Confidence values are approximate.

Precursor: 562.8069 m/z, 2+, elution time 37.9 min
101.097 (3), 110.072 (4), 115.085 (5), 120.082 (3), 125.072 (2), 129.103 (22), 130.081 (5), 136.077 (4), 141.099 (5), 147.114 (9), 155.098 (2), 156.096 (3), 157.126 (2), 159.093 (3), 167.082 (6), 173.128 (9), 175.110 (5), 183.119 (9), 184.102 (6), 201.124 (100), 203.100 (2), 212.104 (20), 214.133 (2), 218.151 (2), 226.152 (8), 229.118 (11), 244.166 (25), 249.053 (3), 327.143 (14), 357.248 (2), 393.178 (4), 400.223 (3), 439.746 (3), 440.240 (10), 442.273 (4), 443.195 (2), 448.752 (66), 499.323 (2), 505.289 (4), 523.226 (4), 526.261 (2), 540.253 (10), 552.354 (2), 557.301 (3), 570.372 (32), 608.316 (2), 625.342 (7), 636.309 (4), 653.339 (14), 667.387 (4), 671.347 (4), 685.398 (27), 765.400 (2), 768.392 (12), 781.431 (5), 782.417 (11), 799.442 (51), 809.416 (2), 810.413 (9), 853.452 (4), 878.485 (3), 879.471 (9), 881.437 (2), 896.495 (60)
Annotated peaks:
- 129.103: y1-H2O
- 147.114: y1
- 201.124: a2
- 212.104: int PN
- 229.118: b2
- 244.166: y2
- 357.248: y3
- 400.223: y7^2
- 439.746: y8-H2O^2
- 440.240: y8-NH3^2
- 448.752: y8^2
- 505.289: y9^2
- 540.253: int PNDGR
- 570.372: y5
- 653.339: int PNDGRI
- 667.387: y6-H2O
- 685.398: y6
- 781.431: y7-H2O
- 782.417: y7-NH3
- 799.442: y7
- 853.452: a8
- 878.485: y8-H2O
- 879.471: y8-NH3
- 881.437: b8
- 896.495: y8
Peptide candidates: {"DLPNDGRIPK": "99%"}
Mass error: +0.6 ppm
Matched intensity: 74%
Cleavages seen: 8 of 9
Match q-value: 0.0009
Precursor neutral mass: 1123.599 Da

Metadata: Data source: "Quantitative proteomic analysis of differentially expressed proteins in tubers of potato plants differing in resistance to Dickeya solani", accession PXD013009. Sample organism: Solanum tuberosum. Experimental condition: material: tuber tissue. The proteins underwent trypsin digestion. Spectra from Q Exactive.